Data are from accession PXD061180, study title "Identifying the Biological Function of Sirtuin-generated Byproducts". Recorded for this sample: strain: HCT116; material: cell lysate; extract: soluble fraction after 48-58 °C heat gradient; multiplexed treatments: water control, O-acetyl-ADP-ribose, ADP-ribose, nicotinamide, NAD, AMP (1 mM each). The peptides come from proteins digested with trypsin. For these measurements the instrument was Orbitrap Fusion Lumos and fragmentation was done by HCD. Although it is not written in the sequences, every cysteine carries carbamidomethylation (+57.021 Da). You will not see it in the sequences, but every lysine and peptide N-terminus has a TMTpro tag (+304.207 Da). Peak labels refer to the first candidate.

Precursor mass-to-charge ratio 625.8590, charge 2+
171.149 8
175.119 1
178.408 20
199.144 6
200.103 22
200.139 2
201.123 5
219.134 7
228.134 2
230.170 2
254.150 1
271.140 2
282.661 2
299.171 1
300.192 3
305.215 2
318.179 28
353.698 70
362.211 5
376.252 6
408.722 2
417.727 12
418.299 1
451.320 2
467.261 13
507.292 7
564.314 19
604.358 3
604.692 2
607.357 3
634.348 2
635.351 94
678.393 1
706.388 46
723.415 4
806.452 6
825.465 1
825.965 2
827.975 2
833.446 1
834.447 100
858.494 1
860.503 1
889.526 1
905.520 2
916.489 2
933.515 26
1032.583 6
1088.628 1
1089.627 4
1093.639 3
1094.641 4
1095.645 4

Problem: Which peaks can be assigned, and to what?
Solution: 219.134: y2, 376.252: b1, 507.292: b2, 564.314: b3, 635.351: b4, 706.388: b5, 834.447: b6, 933.515: b7, 1032.583: b8, 201.123: y2-H2O, 300.192: y3-H2O, 916.489: b7-NH3, 607.357: a4, 678.393: a5, 806.452: a6, 905.520: a7, 171.149: internal VV-CO, 199.144: internal VV, 200.103: internal AQ, 200.139: internal QV-CO, 228.134: internal QV, 271.140: internal AAQ, 299.171: internal AQV, 305.215: tag ion

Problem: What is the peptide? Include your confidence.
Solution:
- AMGAAQVVVT, probability 99%

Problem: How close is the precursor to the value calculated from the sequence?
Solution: The error is +0.8 ppm relative to the theoretical m/z of 625.8585.

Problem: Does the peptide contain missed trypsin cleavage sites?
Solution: Count: 0.